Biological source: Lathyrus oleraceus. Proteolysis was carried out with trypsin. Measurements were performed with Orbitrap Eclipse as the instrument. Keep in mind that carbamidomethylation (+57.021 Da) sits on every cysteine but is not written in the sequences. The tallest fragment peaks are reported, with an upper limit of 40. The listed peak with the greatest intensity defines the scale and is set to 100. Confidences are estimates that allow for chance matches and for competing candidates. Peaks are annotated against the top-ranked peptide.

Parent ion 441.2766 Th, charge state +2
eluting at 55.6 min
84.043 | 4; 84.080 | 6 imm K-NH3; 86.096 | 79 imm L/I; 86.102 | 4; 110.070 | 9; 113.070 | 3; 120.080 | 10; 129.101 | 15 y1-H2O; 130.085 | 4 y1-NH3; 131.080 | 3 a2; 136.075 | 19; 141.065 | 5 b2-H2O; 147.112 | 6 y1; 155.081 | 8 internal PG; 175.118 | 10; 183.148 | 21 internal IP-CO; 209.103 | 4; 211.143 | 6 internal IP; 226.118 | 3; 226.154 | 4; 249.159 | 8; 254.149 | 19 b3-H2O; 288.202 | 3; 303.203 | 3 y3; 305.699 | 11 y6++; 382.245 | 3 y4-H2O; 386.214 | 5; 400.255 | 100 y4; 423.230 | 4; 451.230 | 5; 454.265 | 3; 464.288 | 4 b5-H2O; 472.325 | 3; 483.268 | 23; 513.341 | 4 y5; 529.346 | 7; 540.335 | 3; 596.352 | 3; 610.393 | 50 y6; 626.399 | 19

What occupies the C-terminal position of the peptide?
K, that is, lysine.

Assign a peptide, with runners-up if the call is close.
GTIPIPGVK
Match confidence: almost certain

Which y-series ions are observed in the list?
y1, y3, y4, y5 and y6.

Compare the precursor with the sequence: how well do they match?
Expected m/z 441.2764; deviation +0.5 ppm.

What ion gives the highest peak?
Peak at m/z 400.255, assigned y4: the last 4 residues (PGVK), charge 1+.

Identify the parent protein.
Pyridoxine 4-dehydrogenase (KIW84_052299, A0A9D4WPL1, Pisum sativum), residues 309 to 317.